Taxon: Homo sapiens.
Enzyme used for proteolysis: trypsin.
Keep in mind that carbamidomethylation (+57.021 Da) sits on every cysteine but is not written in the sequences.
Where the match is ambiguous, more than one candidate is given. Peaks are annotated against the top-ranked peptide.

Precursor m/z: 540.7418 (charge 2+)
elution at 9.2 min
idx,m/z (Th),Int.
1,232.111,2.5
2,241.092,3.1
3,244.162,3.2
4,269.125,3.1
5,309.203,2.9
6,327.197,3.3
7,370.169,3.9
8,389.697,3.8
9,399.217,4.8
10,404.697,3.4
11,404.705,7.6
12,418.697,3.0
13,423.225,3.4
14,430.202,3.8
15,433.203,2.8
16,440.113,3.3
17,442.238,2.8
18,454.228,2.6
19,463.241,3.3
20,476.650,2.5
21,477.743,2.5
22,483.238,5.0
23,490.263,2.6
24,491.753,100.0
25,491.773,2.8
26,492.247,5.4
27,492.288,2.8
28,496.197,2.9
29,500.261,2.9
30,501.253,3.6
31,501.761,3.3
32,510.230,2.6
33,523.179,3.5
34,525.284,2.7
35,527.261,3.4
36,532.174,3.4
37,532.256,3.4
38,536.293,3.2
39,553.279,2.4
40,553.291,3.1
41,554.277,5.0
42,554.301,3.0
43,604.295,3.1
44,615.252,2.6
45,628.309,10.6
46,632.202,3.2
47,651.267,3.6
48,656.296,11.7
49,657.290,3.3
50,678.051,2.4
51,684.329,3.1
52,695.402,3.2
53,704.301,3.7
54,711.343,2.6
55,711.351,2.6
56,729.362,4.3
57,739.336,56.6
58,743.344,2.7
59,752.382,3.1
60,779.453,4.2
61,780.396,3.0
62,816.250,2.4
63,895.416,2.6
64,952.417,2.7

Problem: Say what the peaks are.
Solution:
244.162 y(2) +PK
651.267 y(5) +PET(+79.97)
430.202 b(4)
527.261 b(5) +P
656.296 b(6) +E
327.197 y(3)-H3PO4
553.291 y(5)-H3PO4
463.241 y(8)-H3PO4²⁺
510.230 b(5)-NH3
739.336 b(7)-H3PO4
370.169 b(7)-H3PO4²⁺
418.697 b(8)-H3PO4²⁺
491.753 precursor-H3PO4²⁺

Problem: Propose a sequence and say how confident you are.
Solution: GESRPET(+79.97)PK (prob. 0.99)

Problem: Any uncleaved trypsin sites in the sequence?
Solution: None were missed.

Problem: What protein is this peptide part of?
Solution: Nipped-B-like protein (NIPBL, Q6KC79), residues 707 to 715.

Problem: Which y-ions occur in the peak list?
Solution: y2 and y5.

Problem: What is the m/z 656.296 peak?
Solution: The ion b(6) gives the peak at m/z 656.296; it corresponds to the first 6 residues (GESRPE), charge 1+.